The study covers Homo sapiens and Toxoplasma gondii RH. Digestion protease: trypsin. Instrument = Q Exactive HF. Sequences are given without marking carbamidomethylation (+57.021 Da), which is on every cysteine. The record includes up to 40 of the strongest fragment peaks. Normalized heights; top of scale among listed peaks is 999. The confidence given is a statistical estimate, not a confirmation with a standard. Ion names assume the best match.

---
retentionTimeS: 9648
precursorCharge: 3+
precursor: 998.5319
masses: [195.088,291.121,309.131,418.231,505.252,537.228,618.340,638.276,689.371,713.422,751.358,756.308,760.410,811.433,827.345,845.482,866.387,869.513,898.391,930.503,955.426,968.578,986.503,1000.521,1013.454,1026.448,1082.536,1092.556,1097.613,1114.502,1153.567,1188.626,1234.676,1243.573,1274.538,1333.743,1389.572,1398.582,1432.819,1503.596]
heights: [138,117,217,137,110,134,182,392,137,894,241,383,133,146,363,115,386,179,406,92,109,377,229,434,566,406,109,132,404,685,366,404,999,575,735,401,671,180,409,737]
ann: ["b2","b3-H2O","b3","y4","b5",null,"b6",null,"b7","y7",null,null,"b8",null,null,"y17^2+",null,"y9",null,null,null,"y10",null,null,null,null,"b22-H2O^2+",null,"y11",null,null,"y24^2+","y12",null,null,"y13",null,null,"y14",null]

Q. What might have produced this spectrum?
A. {"GHNPVIAAEQTADGTVVVHEVGVPVVAAEK": "high"}

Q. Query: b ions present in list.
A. b2, b3, b5, b6, b7 and b8.

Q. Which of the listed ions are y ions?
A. y4, y7, y9, y10, y11, y12, y13, y14, y17 and y24.

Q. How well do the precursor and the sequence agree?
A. The error is +4.0 ppm relative to the theoretical m/z of 998.5279.

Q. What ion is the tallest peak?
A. m/z 1234.676 is due to y12, that is, the last 12 residues (HEVGVPVVAAEK), charge 1+.